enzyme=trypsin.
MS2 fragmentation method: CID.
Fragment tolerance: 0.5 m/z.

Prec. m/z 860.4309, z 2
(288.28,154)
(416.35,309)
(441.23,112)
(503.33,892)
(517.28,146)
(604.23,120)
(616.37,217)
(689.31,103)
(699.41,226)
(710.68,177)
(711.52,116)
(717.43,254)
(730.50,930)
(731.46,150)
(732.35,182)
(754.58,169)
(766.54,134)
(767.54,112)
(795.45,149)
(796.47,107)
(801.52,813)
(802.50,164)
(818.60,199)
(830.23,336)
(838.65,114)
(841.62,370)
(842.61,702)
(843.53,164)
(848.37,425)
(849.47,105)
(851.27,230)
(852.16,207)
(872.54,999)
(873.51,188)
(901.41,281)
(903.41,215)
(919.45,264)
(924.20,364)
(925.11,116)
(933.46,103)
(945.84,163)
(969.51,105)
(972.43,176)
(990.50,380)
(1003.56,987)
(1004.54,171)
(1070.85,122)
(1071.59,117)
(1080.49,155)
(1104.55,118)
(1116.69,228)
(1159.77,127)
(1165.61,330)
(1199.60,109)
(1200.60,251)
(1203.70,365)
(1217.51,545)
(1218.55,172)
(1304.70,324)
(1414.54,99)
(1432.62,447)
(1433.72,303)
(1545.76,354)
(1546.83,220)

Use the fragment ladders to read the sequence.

Precursor m/z = 860.4309, charge = 2+, neutral mass = 1718.847 Da.

y ladder as read from the C-terminus, with water plus a proton (19.018) as the base:
y2 288.28: +269.26 = a gap (could be L/I + R, in either order)
y3 416.35: +128.07 = K/Q
y4 503.33: +86.98 = S
y5 616.37: +113.04 = L/I
y6 730.50: +114.13 = N
y7 801.52: +71.02 = A
y8 872.54: +71.02 = A
y9 1003.56: +131.02 = M
y10 1116.69: +113.13 = L/I
y11 1203.70: +87.01 = S
What is left from the last y ion to MH+: 516.15 = a gap that this step does not resolve

b series | from N-terminus | start H+ (1.007):
b? 517.28: +516.27 = a gap that this step does not resolve
b? 604.23: +86.95 = S
b? 717.43: +113.20 = L/I
b? 848.37: +130.94 = M
b? 919.45: +71.08 = A
b? 990.50: +71.05 = A
b? 1104.55: +114.05 = N
b? 1217.51: +112.96 = L/I
b? 1304.70: +87.19 = S
b? 1432.62: +127.92 = K/Q
b? 1545.76: +113.14 = L/I
From the end of the b ladder to the whole peptide (MH+, less water): 156.08 = R

So far the sequence reads (516.27 Da)SLMAANLS(K/Q)LR, with masses in place of the unread parts. Read L as L or I.

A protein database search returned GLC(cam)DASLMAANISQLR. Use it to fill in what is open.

516.27: GLC(cam)DA, 516.200 by calculation
The whole peptide comes to 1718.844 Da, against 1718.847 measured.

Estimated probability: 0.99
Explained peaks: y2 288.28, y3 416.35, y4 503.33, b5 517.28, b6 604.23, y5 616.37, a7 689.31, b7-18 699.41, b7 717.43, y6 730.50, y6 M+1 731.46, y14-18^2+ 766.54, y7 801.52, y7 M+1 802.50, b8 848.37, b8 M+1 849.47, y8 872.54, y8 M+1 873.51, b9-18 901.41, b9 919.45, b10-18 972.43, b10 990.50, y9 1003.56, y9 M+1 1004.54, b11 1104.55, y10 1116.69, b12-18 1199.60, b12-17 1200.60, y11 1203.70, b12 1217.51, b12 M+1 1218.55, b13 1304.70, b14 1432.62, b14 M+1 1433.72, b15 1545.76, b15 M+1 1546.83